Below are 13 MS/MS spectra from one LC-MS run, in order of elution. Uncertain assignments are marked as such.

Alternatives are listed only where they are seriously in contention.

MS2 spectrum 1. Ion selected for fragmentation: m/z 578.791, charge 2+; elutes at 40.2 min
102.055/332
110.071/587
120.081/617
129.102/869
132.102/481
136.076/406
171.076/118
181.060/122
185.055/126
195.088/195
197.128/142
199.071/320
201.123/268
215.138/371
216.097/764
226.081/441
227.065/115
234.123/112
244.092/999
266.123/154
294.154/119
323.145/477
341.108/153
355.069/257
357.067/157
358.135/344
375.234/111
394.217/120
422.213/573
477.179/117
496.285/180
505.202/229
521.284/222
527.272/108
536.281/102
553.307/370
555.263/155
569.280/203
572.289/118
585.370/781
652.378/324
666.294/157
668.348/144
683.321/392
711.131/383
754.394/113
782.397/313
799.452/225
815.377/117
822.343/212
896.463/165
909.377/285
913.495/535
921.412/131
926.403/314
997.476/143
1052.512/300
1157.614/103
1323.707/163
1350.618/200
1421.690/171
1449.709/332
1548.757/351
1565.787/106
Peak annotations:
y1+: 132.102
y4+: 496.285
y5+: 553.307
y6+: 652.378
y7+: 799.452
y8+: 913.495
b2+: 244.092
b3+: 358.135
b4+: 505.202
b8+: 926.403
y5-NH3+: 536.281
y8-NH3+: 896.463
b2-H2O+: 226.081
b2-NH3+: 227.065
b3-NH3+: 341.108
b8-NH3+: 909.377
a2+: 216.097
internal-VGH: 294.154
internal-GHQ: 323.145
internal-VGHQ: 422.213
Imm-E: 102.055
Imm-H: 110.071
Imm-F: 120.081
Suggested sequence: NENFVGHQVL - 99%
From protein: Carboxypeptidase A1 (Cpa1, Q7TPZ8) | Protein's organism: Mus musculus | Observed mass: 1155.567 Da | Residues whose order the peaks leave open: N1-E2, H7-Q8

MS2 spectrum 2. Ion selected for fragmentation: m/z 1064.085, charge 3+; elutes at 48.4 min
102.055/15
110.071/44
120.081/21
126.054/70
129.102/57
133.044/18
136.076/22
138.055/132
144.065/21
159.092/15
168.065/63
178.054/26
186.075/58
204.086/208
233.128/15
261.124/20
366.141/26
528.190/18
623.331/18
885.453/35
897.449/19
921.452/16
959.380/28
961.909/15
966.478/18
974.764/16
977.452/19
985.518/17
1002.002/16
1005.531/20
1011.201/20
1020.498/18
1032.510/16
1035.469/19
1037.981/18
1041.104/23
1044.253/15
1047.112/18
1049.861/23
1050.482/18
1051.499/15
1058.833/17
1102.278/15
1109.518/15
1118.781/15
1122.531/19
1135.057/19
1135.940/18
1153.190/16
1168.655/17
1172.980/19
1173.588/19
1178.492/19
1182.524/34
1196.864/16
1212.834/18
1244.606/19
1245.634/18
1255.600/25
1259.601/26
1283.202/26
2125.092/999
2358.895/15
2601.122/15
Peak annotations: no assignments
Suggested sequence: no reliable match
Observed mass: 3189.233 Da

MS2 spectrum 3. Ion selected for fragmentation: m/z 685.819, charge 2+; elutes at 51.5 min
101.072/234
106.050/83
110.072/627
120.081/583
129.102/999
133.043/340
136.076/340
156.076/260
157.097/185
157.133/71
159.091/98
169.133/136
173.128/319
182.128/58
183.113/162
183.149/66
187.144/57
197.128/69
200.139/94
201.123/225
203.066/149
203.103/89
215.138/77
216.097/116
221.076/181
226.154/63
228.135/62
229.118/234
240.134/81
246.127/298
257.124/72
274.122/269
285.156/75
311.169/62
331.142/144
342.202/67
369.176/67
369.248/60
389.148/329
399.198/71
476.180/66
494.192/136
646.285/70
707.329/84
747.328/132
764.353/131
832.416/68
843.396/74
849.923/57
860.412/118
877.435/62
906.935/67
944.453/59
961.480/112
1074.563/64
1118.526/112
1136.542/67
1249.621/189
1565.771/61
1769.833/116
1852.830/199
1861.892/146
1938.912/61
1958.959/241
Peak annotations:
y1+: 106.050
y2+: 221.076
y4+: 494.192
b2+: 215.138
b6+: 707.329
b7+: 764.353
b8+: 877.435
y2-H2O+: 203.066
y4-H2O+: 476.180
y6-H2O+: 646.285
b2-H2O+: 197.128
b3-H2O+: 311.169
b7-NH3+: 747.328
b8-NH3+: 860.412
a2+: 187.144
Imm-C(cam): 133.043
Imm-Y: 136.076
Suggested sequence: ITNTNYGIC(cam)LDS - 99%
From protein: Colipase (Clps, Q9CQC2) | Protein's organism: Mus musculus | Observed mass: 1369.623 Da | Residues whose order the peaks leave open: I1-T2, N3-Y6, C9-L10

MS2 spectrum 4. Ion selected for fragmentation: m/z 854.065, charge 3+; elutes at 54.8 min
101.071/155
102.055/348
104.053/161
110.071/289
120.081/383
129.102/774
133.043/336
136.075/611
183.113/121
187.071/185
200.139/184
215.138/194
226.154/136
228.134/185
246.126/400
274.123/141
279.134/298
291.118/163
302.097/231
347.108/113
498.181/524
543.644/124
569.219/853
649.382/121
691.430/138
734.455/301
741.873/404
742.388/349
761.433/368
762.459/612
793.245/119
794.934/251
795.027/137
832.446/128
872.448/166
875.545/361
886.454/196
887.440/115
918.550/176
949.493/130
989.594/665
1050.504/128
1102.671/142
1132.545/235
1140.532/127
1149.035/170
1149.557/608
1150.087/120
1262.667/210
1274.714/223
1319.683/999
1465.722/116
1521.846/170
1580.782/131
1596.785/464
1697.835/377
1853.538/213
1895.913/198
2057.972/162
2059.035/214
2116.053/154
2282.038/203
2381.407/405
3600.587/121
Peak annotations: no assignments
Suggested sequence: unknown
Observed mass: 2559.173 Da

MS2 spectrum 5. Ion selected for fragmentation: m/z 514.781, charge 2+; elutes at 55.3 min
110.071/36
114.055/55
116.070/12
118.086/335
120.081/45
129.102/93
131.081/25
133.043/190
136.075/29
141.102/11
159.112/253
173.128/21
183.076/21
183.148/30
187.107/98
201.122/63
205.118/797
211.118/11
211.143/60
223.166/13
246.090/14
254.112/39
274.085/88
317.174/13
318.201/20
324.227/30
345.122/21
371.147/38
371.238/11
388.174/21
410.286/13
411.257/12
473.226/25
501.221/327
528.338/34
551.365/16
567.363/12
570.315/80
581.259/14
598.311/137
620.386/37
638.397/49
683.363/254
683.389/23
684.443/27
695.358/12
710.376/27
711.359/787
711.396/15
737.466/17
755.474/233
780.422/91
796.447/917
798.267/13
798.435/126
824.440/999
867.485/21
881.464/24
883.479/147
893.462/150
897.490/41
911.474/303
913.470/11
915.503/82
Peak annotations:
y1+: 118.086
y2+: 205.118
y3+: 318.201
y5+: 528.338
y6+: 684.443
y7+: 755.474
y8+: 915.503
b1+: 114.055
b2+: 274.085
b3+: 345.122
b4+: 501.221
b6+: 711.359
b7+: 824.440
b8+: 911.474
y2-H2O+: 187.107
y7-H2O+: 737.466
y8-H2O+: 897.490
b8-H2O+: 893.462
a2+: 246.090
a4+: 473.226
a6+: 683.363
a7+: 796.447
a8+: 883.479
internal-IS-CO: 173.128
internal-PL-CO: 183.148
internal-IS: 201.122
internal-PL: 211.143
internal-PLI: 324.227
internal-C(cam)AR: 388.174
internal-PLIS: 411.257
Imm-C(cam): 133.043
Suggested sequence: (ac)-AC(cam)ARPLISV - 98%
From protein: Large ribosomal subunit protein uL4 (Rpl4, Q9D8E6) | Protein's organism: Mus musculus | Observed mass: 1027.547 Da | Residues whose order the peaks leave open: P5-L6

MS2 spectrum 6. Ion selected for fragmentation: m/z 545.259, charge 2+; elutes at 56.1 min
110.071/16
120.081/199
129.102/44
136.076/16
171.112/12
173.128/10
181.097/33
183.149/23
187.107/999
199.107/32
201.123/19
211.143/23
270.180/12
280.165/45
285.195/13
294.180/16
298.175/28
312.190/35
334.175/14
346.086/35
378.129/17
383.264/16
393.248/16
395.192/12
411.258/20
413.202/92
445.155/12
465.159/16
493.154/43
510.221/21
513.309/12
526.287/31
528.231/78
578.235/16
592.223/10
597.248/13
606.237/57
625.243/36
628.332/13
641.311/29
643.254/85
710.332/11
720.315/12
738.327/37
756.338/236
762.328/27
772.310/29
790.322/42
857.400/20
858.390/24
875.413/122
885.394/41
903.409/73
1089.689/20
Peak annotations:
y2+: 187.107
y3+: 334.175
b2+: 211.143
b3+: 312.190
b4+: 411.258
b5+: 526.287
b6+: 641.311
b7+: 756.338
b8+: 903.409
b3-H2O+: 294.180
b4-H2O+: 393.248
b7-H2O+: 738.327
b8-H2O+: 885.394
a2+: 183.149
a4+: 383.264
a8+: 875.413
internal-PT-CO: 171.112
internal-TV-CO: 173.128
internal-PT-H2O: 181.097
internal-PT: 199.107
internal-TV: 201.123
internal-PTV-H2O: 280.165
internal-PTV: 298.175
internal-DDD: 346.086
internal-DDF: 378.129
internal-PTVD: 413.202
internal-VDDD: 445.155
internal-DDDF: 493.154
internal-PTVDD: 528.231
internal-PTVDDD: 643.254
Imm-F: 120.081
Suggested sequence: LPTVDDDFPA - 98%
From protein: Chymotrypsinogen B (Ctrb1, Q9CR35) | Protein's organism: Mus musculus | Observed mass: 1088.503 Da | Residues whose order the peaks leave open: L1-P2, P9-A10

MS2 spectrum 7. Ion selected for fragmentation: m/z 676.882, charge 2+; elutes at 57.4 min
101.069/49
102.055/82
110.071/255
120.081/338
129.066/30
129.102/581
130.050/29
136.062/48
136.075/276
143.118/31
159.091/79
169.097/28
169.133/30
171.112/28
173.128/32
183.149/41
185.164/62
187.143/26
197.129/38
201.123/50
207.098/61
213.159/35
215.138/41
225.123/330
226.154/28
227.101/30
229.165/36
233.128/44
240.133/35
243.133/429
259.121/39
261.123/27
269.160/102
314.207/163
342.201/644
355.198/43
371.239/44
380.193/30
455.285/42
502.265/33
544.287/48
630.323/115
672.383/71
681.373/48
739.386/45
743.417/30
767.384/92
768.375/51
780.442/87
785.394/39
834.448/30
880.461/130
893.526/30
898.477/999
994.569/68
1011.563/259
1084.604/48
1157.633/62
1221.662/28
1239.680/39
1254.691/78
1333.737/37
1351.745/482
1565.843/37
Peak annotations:
y2+: 269.160
y4+: 544.287
y5+: 672.383
y7+: 898.477
y8+: 1011.563
b1+: 130.050
b2+: 243.133
b3+: 342.201
b4+: 455.285
b9+: 1084.604
b10+: 1221.662
y3-NH3+: 380.193
y7-H2O+: 880.461
b2-H2O+: 225.123
a1+: 102.055
a2+: 215.138
a3+: 314.207
internal-LV-CO: 185.164
internal-LV: 213.159
internal-PE: 227.101
internal-PEK: 355.198
internal-PEKF: 502.265
internal-PEKFQ: 630.323
internal-PEKFQH: 767.384
Imm-H: 110.071
Imm-F: 120.081
Suggested sequence: (ac)-SLVIPEKFQHI - 98%
Observed mass: 1351.749 Da | Residues whose order the peaks leave open: P5-E6, F8-Q9

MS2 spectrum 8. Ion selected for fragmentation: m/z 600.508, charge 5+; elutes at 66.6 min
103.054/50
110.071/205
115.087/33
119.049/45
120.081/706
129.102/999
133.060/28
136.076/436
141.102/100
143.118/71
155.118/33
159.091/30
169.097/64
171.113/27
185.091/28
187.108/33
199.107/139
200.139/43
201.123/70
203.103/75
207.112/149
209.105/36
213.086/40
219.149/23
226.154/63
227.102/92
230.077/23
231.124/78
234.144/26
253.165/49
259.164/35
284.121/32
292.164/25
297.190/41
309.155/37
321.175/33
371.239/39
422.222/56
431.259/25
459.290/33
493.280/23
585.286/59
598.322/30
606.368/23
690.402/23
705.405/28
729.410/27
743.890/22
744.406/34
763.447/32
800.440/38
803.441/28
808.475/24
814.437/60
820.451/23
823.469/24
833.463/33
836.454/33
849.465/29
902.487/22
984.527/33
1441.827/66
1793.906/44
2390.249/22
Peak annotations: no assignments
Suggested sequence: unidentified
Observed mass: 2997.504 Da

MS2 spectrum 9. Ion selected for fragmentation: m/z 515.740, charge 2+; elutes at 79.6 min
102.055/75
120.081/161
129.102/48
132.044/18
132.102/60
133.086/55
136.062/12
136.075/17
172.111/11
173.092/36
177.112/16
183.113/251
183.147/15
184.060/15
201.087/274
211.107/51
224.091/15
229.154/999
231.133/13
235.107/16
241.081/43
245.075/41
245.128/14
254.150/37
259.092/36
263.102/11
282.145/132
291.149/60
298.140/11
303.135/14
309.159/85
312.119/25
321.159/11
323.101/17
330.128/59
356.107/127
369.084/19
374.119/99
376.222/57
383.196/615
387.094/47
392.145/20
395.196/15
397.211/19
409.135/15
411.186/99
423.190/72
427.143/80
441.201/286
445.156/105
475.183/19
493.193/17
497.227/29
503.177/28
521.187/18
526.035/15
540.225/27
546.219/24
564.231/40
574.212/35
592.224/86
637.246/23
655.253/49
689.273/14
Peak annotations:
y1+: 132.102
y2+: 229.154
y3+: 376.222
b2+: 211.107
b3+: 282.145
b4+: 411.186
b5+: 540.225
b6+: 655.253
b6-H2O+: 637.246
a2+: 183.113
a3+: 254.150
internal-AE-CO: 173.092
internal-AE: 201.087
internal-DF-CO: 235.107
internal-EE-H2O: 241.081
internal-ED: 245.075
internal-FP: 245.128
internal-EE: 259.092
internal-DF: 263.102
internal-AEE-H2O: 312.119
internal-AEE: 330.128
internal-EED-H2O: 356.107
internal-EED: 374.119
internal-EDF: 392.145
internal-AEED: 445.156
internal-EEDF: 521.187
Imm-E: 102.055
Imm-F: 120.081
Suggested sequence: (pyro)-QVAEEDFPL - 98%
From protein: Lithostathine-2 (Reg2, Q08731) | Protein's organism: Mus musculus | Observed mass: 1029.465 Da | Residues whose order the peaks leave open: Q1-V2

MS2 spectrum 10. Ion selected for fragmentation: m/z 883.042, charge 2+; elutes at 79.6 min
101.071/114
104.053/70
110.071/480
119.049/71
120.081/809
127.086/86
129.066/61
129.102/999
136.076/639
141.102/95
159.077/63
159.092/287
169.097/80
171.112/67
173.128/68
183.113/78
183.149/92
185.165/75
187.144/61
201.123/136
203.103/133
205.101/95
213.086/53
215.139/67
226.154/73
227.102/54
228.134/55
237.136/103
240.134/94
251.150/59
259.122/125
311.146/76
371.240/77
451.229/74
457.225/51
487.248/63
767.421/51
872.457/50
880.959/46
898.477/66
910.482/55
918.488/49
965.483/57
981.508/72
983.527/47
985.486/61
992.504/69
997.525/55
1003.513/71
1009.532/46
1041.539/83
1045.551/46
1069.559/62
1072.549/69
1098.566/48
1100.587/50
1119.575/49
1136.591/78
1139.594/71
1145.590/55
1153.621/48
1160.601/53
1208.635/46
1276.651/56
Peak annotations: no assignments
Suggested sequence: unassigned
Observed mass: 1764.069 Da

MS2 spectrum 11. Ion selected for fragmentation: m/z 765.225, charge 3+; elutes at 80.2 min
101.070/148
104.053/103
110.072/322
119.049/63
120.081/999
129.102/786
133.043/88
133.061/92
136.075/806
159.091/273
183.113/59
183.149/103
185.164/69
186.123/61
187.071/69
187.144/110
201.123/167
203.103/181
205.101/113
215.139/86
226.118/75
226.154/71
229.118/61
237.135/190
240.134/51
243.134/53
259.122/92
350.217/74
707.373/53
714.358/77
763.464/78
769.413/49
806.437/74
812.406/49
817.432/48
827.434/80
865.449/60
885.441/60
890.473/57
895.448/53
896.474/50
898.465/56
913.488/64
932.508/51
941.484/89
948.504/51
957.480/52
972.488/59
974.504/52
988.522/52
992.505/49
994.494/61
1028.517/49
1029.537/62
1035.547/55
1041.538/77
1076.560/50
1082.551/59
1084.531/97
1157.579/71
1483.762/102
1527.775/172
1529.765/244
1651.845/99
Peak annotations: no assignments
Suggested sequence: unassigned
Observed mass: 2292.653 Da

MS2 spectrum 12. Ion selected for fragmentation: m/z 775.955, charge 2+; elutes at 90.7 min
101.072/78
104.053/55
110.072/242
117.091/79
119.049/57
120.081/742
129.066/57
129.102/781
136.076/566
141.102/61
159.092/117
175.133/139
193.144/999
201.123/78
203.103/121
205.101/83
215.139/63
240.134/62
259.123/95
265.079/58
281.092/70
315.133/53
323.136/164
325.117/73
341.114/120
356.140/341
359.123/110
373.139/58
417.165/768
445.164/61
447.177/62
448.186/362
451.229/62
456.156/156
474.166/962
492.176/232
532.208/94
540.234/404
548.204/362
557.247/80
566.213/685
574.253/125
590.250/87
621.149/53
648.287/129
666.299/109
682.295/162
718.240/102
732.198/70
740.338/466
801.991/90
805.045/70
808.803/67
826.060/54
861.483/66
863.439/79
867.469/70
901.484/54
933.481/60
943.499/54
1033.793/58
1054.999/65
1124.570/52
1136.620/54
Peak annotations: no assignments
Suggested sequence: no confident match
Observed mass: 1549.895 Da

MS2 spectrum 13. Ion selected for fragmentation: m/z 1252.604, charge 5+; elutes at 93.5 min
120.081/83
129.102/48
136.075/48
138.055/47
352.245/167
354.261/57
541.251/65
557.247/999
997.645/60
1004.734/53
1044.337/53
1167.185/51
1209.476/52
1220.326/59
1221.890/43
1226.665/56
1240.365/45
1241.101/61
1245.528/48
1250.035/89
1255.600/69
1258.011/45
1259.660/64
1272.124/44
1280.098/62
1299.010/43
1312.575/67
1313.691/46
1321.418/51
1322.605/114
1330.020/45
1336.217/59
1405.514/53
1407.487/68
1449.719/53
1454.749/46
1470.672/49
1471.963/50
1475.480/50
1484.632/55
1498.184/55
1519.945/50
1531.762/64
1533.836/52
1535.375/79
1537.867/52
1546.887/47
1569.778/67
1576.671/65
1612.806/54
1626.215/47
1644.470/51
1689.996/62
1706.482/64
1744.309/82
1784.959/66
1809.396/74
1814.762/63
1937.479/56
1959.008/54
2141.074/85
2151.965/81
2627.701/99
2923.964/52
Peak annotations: no assignments
Suggested sequence: none found
Observed mass: 6257.984 Da

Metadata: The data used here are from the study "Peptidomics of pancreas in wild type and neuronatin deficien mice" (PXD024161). Sample species: Mus musculus. The study asks whether loss of the imprinted gene neuronatin (Nnat) changes the processing of insulin and other bioactive peptides in the pancreas. Pancreas peptidomes from wild type littermates and Nnat-deficient mice carrying a paternal null allele were compared. Experimental condition: material: pancreas; extract: peptides, guanidine HCl extraction and solid phase extraction, reduced and alkylated. Proteolytic digestion was not part of the sample preparation. Instrument used: Q Exactive.